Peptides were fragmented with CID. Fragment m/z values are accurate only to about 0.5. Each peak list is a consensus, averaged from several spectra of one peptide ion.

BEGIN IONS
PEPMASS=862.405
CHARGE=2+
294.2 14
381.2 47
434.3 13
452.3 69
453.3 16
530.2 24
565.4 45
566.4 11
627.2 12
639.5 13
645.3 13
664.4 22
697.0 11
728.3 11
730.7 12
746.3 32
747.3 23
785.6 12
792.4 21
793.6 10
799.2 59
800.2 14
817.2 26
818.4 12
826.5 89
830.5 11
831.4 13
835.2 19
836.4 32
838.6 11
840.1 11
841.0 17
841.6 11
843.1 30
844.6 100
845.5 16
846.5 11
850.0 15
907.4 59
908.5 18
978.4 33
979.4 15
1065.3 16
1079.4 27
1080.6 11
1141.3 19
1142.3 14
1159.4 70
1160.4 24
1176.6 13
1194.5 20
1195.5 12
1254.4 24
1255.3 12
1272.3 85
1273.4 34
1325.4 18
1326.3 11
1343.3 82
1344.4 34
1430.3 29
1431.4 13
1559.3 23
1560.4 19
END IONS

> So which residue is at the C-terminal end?
Residue: lysine (K).

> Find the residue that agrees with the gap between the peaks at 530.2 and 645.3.
Measured gap 115.1 versus residue mass 115.0: a match to aspartate (D).

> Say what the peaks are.
294.2: y2
381.2: y3
452.3: y4
565.4: y5
664.4: y6
792.4: y7
907.4: y8
978.4: y9
1079.4: y10
1194.5: y11
530.2: b5
645.3: b6
746.3: b7
817.2: b8
1159.4: b11
1272.3: b12
1343.3: b13
1176.6: y11-H2O
627.2: b6-H2O
728.3: b7-H2O
799.2: b8-H2O
1141.3: b11-H2O
1254.4: b12-H2O
1325.4: b13-H2O
453.3: y4 iso1
566.4: y5 iso1
793.6: y7 iso1
800.2: b8-H2O iso1
908.5: y8 iso1
979.4: y9 iso1
1080.6: y10 iso1
1142.3: b11-H2O iso1
1160.4: b11 iso1
1195.5: y11 iso1
1255.3: b12-H2O iso1
1273.4: b12 iso1
1326.3: b13-H2O iso1
1344.4: b13 iso1

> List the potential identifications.
E(-18.01)TTDTDTADQVIASFK
Certainty: near certain

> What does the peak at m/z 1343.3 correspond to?
Assignment for m/z 1343.3: b13, i.e. the first 13 residues (ETTDTDTADQVIA), charge 1+.

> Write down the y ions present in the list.
y2, y3, y4, y5, y6, y7, y8, y9, y10 and y11.

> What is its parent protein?
Alpha-actinin-4 (Actn4, Q9QXQ0), residues 838 to 853.